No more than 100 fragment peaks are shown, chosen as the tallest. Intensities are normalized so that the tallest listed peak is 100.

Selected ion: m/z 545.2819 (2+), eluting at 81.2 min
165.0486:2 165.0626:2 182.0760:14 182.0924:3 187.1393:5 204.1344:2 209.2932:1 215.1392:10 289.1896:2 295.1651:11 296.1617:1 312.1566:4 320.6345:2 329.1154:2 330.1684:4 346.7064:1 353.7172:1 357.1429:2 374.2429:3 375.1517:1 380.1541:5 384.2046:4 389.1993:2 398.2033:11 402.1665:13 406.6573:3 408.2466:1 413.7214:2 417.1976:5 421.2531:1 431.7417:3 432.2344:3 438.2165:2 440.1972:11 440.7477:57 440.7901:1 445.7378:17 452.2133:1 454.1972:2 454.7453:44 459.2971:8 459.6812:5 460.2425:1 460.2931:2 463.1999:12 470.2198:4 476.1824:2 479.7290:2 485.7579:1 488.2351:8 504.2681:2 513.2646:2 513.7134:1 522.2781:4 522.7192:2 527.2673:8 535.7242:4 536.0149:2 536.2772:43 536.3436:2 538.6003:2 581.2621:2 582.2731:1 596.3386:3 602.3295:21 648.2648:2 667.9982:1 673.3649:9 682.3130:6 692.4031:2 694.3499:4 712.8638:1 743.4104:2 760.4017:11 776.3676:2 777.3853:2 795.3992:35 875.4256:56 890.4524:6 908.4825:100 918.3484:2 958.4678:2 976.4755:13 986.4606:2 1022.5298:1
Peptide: ITDSAGHILY - 99%
Chemical formula: C49H76N12O16; Monoisotopic mass: 1088.5502 Da; Precursor mass error: -0.9 ppm; Explained intensity: 64%; Measured neutral mass: 1088.549 Da
Fragment matches:
m/z 215.14: b(2)
m/z 295.17: y(2)
m/z 312.16: b(3)-H2O
m/z 330.17: b(3)
m/z 375.15: internal-TDSA
m/z 389.20: b(8)-H2O++
m/z 398.20: b(8)++
m/z 408.25: y(3)
m/z 417.20: b(4)
m/z 421.25: internal-GHIL
m/z 438.22: y(8)++
m/z 445.74: b(9)-H2O++
m/z 454.75: b(9)++
m/z 460.24: a(5)
m/z 470.22: b(5)-H2O
m/z 488.24: b(5)
m/z 536.28: p-H2O++
m/z 602.33: y(5)
m/z 673.36: y(6)
m/z 682.31: b(7)
m/z 760.40: y(7)
m/z 777.39: b(8)-H2O
m/z 795.40: b(8)
m/z 875.43: y(8)
m/z 908.48: b(9)
m/z 958.47: y(9)-H2O
m/z 976.48: y(9)

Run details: Organism of origin: Homo sapiens. No protease digestion was performed before the peptides were measured. Note that fragmentation was by CID.